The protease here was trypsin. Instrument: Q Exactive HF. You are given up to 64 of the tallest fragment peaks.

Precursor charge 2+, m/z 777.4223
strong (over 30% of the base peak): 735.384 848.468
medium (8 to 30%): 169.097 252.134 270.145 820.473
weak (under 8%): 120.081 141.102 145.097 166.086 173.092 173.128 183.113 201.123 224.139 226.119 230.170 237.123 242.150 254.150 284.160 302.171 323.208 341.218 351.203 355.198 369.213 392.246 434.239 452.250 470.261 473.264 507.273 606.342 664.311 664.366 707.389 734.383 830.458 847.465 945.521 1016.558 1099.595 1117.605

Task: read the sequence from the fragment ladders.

Precursor (2+) at m/z 777.4223: neutral mass 1552.830 Da.

With a proton (1.007) as the starting point, the b ladder from the N-terminus reads:
b1 392.246: +391.239 = S with the terminal +304.21
b2 507.273: +115.027 = D
b3 606.342: +99.069 = V
b4 735.384: +129.042 = E
b5 848.468: +113.084 = L/I
b6 945.521: +97.053 = P
b7 1016.558: +71.037 = A
b8 1117.605: +101.047 = T
The gap from the last b ion to the whole peptide (MH+, less water) is 418.22, which corresponds to an open gap

These steps get as far as (+304.21)-SDVELPAT[418.22], leaving the gaps open. L stands for leucine or isoleucine, which have the same mass.

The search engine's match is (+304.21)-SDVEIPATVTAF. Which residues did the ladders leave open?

- VTAF: calculated 418.222, observed 418.22
Whole peptide: calculated 1552.831 Da, measured 1552.830.

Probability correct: 99%
Peaks accounted for:
- 120.081: immonium F
- 141.102: internal PA-CO
- 145.097: internal AT-CO
- 166.086: y1
- 169.097: internal PA
- 173.092: internal AT
- 173.128: internal TV-CO
- 183.113: internal TV-H2O
- 201.123: internal TV
- 237.123: y2
- 252.134: internal PAT-H2O
- 270.145: internal PAT
- 284.160: internal TVT-H2O
- 302.171: internal TVT
- 369.213: internal PATV
- 392.246: b1
- 470.261: internal PATVT
- 507.273: b2
- 606.342: b3
- 707.389: a4
- 735.384: b4
- 820.473: a5
- 830.458: b5-H2O
- 848.468: b5
- 945.521: b6
- 1016.558: b7
- 1099.595: b8-H2O
- 1117.605: b8